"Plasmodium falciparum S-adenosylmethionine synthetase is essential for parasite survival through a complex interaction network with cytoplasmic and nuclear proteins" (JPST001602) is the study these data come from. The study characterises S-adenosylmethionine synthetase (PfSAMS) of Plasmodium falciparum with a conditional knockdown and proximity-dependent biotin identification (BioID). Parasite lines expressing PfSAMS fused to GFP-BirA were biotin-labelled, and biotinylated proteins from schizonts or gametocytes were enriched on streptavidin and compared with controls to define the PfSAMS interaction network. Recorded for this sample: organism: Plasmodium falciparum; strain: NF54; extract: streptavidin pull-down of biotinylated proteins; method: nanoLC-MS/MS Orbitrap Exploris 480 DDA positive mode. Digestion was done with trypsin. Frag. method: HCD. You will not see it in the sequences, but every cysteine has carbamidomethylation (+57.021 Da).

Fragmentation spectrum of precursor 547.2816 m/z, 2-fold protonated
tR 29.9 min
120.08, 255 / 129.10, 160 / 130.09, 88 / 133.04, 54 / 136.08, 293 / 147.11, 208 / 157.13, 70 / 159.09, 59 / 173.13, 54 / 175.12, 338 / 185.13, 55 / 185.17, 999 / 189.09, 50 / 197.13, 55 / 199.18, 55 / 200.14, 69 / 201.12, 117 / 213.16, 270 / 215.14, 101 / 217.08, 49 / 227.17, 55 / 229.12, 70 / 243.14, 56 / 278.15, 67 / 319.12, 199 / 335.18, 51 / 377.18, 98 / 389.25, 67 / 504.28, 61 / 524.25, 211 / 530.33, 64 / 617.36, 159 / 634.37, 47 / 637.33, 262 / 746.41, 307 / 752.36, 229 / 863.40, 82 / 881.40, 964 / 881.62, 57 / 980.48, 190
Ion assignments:
  175.12 y1
  377.18 y3
  524.25 y4
  637.33 y5
  752.36 y6
  881.40 y7
  980.48 y8
  213.16 b2
  863.40 y7-H2O
  185.17 a2
  201.12 internal-VE-CO
  229.12 internal-VE
  120.08 imm. F
Possible peptides:
* LVEDLFSDR - 0.99
Modified residues: none | Elemental formula: C48H76N12O17 | Precursor error: +3.2 ppm | Bonds covered: 7 of 8 | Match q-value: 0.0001 | Residues whose order the peaks leave open: S7-D8
Further peaks fit a co-eluting peptide: CWELDTLR/2 at m/z 546.76, with y3 389.25, y4 504.28, y5 617.36, y6 746.41